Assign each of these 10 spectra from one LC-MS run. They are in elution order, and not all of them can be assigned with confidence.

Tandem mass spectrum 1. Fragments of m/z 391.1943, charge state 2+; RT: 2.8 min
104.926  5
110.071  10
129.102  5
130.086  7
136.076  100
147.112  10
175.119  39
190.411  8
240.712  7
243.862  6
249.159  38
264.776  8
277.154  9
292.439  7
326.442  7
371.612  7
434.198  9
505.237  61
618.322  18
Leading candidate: YLASGDR
Confidence: 0.75
Other candidates: none in contention
Ion assignments:
* 175.119 = y1
* 434.198 = y4
* 505.237 = y5
* 618.322 = y6
* 277.154 = b2
* 249.159 = a2
* 136.076 = imm(Y)

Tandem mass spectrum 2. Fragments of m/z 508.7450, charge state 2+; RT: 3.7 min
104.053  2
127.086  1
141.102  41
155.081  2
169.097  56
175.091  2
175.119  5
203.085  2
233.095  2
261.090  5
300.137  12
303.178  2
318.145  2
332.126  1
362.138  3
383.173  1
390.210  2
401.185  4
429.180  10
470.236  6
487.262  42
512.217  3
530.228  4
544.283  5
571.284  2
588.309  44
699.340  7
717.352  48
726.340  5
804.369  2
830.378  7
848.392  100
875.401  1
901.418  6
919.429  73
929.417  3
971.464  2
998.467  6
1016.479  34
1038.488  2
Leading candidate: unidentified

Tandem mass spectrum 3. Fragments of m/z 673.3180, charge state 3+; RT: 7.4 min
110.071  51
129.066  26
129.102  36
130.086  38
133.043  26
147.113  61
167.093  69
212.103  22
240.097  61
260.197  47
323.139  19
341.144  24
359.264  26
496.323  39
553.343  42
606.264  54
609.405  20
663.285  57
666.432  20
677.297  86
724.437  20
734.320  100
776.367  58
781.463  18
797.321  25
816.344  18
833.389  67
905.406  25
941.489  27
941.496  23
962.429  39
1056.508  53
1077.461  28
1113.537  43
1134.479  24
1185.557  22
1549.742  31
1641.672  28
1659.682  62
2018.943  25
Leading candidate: no confident match

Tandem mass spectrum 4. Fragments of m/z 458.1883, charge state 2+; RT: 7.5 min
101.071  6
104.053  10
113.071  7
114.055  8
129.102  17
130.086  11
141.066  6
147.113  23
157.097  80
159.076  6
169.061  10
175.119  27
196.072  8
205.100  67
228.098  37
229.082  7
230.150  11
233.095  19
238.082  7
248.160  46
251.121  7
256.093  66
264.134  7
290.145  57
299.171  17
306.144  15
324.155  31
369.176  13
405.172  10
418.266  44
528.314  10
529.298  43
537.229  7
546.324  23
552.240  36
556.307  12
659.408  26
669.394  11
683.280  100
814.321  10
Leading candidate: unassigned

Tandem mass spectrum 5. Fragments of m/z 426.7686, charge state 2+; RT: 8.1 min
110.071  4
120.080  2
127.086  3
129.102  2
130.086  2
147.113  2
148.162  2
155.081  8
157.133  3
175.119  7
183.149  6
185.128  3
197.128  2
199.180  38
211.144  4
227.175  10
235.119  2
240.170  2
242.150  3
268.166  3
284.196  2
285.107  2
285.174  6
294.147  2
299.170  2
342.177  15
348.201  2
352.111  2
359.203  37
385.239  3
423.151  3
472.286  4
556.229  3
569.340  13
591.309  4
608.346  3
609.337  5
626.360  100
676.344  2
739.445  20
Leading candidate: ILGPIPSR
Confidence: 0.95
Other candidates: none in contention
Ion assignments:
* 175.119 = y1
* 359.203 = y3
* 472.286 = y4
* 569.340 = y5
* 285.174 = y5^2+
* 626.360 = y6
* 739.445 = y7
* 227.175 = b2
* 284.196 = b3
* 342.177 = y3-17
* 608.346 = y6-18
* 609.337 = y6-17
* 199.180 = a2
* 127.086 = GP-28 internal
* 155.081 = GP internal
* 183.149 = PI-28 internal
* 211.144 = PI internal
* 268.166 = LGP internal

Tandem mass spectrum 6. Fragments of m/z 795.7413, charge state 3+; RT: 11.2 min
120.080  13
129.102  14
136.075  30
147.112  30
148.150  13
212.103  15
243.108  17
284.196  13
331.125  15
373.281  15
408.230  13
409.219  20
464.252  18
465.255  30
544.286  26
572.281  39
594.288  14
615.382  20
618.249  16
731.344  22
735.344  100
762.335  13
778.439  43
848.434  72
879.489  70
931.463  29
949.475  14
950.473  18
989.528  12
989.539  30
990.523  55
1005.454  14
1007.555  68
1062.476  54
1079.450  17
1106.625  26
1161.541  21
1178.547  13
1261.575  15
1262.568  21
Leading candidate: no confident match

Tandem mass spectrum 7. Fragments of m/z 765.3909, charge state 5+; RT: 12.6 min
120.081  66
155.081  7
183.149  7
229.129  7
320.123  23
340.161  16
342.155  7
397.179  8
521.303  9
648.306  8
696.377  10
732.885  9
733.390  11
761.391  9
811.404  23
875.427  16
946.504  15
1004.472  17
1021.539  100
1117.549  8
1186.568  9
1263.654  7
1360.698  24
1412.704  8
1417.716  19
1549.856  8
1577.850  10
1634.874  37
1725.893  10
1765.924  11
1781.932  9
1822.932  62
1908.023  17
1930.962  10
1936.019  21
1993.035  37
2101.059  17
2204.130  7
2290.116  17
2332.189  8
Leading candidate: none found

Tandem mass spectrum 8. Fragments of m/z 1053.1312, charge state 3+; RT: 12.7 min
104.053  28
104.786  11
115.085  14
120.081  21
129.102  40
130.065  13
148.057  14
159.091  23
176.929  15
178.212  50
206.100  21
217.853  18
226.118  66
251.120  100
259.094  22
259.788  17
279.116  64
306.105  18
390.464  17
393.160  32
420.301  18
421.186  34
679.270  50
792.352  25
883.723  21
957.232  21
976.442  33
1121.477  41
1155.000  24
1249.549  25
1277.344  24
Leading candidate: no peptide assigned

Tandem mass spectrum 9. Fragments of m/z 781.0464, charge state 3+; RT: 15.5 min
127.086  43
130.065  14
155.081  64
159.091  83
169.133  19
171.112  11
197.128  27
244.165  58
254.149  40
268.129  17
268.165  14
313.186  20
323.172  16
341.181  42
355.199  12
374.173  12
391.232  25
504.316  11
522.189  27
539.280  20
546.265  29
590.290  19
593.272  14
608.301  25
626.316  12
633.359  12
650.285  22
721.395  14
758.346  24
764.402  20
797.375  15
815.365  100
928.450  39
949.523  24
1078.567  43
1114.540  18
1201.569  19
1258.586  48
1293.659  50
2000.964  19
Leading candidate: no confident match

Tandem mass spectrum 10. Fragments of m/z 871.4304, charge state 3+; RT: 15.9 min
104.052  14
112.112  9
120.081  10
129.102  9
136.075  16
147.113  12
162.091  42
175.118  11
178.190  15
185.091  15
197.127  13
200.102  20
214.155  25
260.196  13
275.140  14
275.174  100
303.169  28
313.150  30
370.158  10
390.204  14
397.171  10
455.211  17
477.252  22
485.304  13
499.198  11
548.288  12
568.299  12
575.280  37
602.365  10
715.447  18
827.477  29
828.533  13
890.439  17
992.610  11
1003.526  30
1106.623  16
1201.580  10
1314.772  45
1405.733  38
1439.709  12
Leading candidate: unassigned

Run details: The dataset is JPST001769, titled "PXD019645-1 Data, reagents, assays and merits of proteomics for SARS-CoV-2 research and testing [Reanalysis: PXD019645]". Protease for the digest: trypsin. The instrument was Orbitrap Fusion Lumos.